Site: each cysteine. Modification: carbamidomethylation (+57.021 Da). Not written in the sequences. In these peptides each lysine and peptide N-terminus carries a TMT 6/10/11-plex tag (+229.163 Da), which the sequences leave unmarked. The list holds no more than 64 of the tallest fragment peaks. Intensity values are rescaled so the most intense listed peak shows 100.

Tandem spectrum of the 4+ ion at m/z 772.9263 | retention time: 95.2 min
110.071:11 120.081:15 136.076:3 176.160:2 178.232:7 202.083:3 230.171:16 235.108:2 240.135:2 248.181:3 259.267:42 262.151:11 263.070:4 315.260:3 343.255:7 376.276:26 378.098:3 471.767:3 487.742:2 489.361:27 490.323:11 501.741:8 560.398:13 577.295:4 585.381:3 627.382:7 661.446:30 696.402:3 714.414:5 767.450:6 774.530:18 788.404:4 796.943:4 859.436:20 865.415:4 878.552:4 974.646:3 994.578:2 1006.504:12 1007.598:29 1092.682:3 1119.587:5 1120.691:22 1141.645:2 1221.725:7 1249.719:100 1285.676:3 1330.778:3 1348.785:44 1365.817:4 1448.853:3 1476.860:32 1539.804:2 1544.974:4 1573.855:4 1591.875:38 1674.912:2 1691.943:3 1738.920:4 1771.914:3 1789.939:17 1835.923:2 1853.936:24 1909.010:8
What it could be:
* KAGYEIEVQDM(ox)DFNSLITALK | 0.99
Mass error: -0.3 ppm; Matched intensity: 65%; Bond coverage: 14 of 20; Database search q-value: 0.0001; Protein match: Arginine-binding extracellular protein ArtP (artP, P54535); Species: Bacillus subtilis; Residues the ladder does not order: K1-Y4, I6-E7, F13-N14, S15-L16
Peak assignments: 1249.719 [b7]; 1348.785 [b8]; 1591.875 [b10]; 1476.860 [b9]; 661.446 [y4]; 1007.598 [b5]; 489.361 [y2]; 376.276 [y1]; 1853.936 [b12]; 774.530 [y5]; 1789.939 [b12-CH4SO]; 230.171 [intact tag]; 120.081 [imm. F]; 560.398 [y3]; 1221.725 [a7]; 1573.855 [b10-H2O]; 263.070 [int. DM(ox)]; 878.552 [b4]; 1738.920 [b11]; 202.083 [int. NS]; 378.098 [int. DM(ox)D]; 136.076 [imm. Y]; 1330.778 [b8-H2O]; 1448.853 [a9]; 974.646 [y7]; 1674.912 [b11-CH4SO]; 1835.923 [b12-H2O]

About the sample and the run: Material from Bacillus subtilis PY79 was analysed. The proteins were cleaved with trypsin. Instrument = Orbitrap Fusion.